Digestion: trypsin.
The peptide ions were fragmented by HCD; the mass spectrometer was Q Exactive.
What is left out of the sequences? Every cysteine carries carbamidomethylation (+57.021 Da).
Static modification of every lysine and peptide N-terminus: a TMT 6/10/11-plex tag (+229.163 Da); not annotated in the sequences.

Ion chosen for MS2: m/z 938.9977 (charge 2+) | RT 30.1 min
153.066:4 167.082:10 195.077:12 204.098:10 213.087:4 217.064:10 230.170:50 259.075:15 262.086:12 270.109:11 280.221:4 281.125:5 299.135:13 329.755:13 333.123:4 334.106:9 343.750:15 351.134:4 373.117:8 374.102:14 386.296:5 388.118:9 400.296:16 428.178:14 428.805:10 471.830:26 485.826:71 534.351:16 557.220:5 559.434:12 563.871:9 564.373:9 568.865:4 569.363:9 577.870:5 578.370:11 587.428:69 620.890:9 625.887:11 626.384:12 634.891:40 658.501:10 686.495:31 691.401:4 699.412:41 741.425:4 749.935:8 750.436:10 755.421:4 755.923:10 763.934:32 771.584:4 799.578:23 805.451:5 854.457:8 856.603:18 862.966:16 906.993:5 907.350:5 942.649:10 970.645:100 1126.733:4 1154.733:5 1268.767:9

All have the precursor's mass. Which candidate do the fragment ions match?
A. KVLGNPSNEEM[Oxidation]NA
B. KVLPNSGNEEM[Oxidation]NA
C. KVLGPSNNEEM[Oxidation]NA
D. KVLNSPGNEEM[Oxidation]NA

Choose A, KVLGNPSNEEM[Oxidation]NA. Matched b and y ions per candidate: 15 for A, 11 for B, 12 for C and 11 for D.

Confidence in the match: 99%
Assigned peaks:
y2 204.10
tag ion 230.17
int(M[Oxidation]N) 262.09
int(NPS-H2O) 281.13
int(NPS) 299.14
y3-H2O 333.12
y3-NH3 334.11
y3 351.13
int(PSNE) 428.18
b6(2+) 534.35
int(PSNEE) 557.22
a1 559.43
b7-H2O(2+) 568.87
b7(2+) 577.87
b1 587.43
b8-H2O(2+) 625.89
b8-NH3(2+) 626.38
b8(2+) 634.89
a2 658.50
b2 686.50
b9(2+) 699.41
b10-NH3(2+) 755.42
b10(2+) 763.93
a3 771.58
b3 799.58
b4 856.60
precursor-CH4SO(2+) 906.99
y8 907.35
a5 942.65
b5 970.65
a7 1126.73
b7 1154.73
b8 1268.77